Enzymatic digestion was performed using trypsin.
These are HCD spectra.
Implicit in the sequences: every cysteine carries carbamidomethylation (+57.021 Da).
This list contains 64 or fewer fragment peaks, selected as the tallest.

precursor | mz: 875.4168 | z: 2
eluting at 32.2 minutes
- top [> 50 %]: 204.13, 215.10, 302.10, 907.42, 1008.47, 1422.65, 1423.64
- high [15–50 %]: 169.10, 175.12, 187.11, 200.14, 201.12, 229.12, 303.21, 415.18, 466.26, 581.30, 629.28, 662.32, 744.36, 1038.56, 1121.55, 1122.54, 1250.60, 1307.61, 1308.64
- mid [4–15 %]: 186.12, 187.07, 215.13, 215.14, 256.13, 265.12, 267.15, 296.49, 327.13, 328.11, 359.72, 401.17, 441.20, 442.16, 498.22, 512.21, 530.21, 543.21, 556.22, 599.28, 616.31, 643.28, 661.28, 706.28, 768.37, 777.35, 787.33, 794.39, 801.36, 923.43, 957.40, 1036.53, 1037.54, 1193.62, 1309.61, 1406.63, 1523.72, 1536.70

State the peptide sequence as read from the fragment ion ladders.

For precursor m/z 875.4168 and charge 2+: neutral mass 1748.819 Da.

For the y series, read from the C-terminus and start from water plus a proton (19.018):
y2 204.13: +185.11 = possibly G + K (order not shown)
y3 303.21: +99.08 = V
y4 466.26: +163.05 = Y
y5 581.30: +115.04 = D
y6 744.36: +163.06 = Y
y7 907.42: +163.06 = Y
y8 1008.47: +101.05 = T
y9 1121.55: +113.08 = L/I
y10 1250.60: +129.05 = E
y11 1307.61: +57.01 = G
y12 1422.65: +115.04 = perhaps D
The whole peptide (MH+) lies 327.18 above the last y ion, matching unidentified residues

Reading the b ions from the N-terminus, with a proton (1.007) as the start:
b2 215.10: +214.09 = possibly D + V (order not shown)
b 629.28: +414.18 = unidentified residues

Given the precursor mass, the b ion at 215.10 and the y ion at 1422.65 break bonds that are 113.08 apart: L/I

These steps get as far as <214.09>L<115.04>GELTYYDYV<185.11>, leaving the gaps open. Read L as L or I.

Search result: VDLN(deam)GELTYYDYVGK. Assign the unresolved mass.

214.09 = VD (calculated 214.095)
115.04 = N(deam) (calculated 115.027)
185.11 = GK (calculated 185.116)
Whole peptide: calculated 1748.814 Da, measured 1748.819.

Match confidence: very high
Fragment annotation:
186.12,y2-H2O
187.07,GE internal
187.11,a2
201.12,DL-CO internal
204.13,y2
215.10,b2
215.14,LT internal
229.12,DL internal
265.12,TY internal
302.10,N(deam)GE internal
303.21,y3
327.13,YY internal
401.17,DLN(deam)G internal
415.18,LN(deam)GE internal
466.26,y4
543.21,TYYD internal
581.30,y5
629.28,b6
744.36,y6
768.37,y13++
907.42,y7
1008.47,y8
1121.55,y9
1250.60,y10
1307.61,y11
1422.65,y12
1423.64,y12 isotope